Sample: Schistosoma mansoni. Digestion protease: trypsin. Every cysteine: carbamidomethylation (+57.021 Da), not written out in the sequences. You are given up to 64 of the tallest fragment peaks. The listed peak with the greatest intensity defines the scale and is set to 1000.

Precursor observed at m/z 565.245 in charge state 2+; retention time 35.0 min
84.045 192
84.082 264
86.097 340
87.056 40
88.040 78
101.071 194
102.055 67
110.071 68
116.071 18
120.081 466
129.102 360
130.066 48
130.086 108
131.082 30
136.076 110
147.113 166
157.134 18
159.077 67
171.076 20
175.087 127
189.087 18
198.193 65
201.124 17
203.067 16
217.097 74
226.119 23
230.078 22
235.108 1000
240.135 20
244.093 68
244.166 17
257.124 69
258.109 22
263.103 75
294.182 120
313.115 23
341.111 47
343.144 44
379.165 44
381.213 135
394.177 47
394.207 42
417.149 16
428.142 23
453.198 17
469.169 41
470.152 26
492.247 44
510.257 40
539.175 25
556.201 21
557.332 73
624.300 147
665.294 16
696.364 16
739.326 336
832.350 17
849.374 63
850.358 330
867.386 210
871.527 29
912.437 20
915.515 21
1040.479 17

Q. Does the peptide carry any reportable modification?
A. Nope.

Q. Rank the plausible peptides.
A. DFQDNESFK (very strong)

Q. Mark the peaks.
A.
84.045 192 imm E-H2O
84.082 264 imm K-NH3
86.097 340 none
87.056 40 imm N
88.040 78 a1
101.071 194 imm Q
102.055 67 imm E
110.071 68 none
116.071 18 none
120.081 466 imm F
129.102 360 y1-H2O
130.066 48 none
130.086 108 y1-NH3
131.082 30 none
136.076 110 none
147.113 166 y1
157.134 18 none
159.077 67 none
171.076 20 none
175.087 127 none
189.087 18 none
198.193 65 none
201.124 17 none
203.067 16 none
217.097 74 none
226.119 23 none
230.078 22 int. DN
235.108 1000 a2
240.135 20 none
244.093 68 int. QD
244.166 17 none
257.124 69 none
258.109 22 none
263.103 75 b2
294.182 120 y2
313.115 23 none
341.111 47 none
343.144 44 none
379.165 44 none
381.213 135 y3
394.177 47 none
394.207 42 none
417.149 16 none
428.142 23 none
453.198 17 none
469.169 41 none
470.152 26 none
492.247 44 y4-H2O
510.257 40 y4
539.175 25 none
556.201 21 none
557.332 73 none
624.300 147 y5
665.294 16 none
696.364 16 none
739.326 336 y6
832.350 17 none
849.374 63 y7-H2O
850.358 330 y7-NH3
867.386 210 y7
871.527 29 none
912.437 20 none
915.515 21 none
1040.479 17 none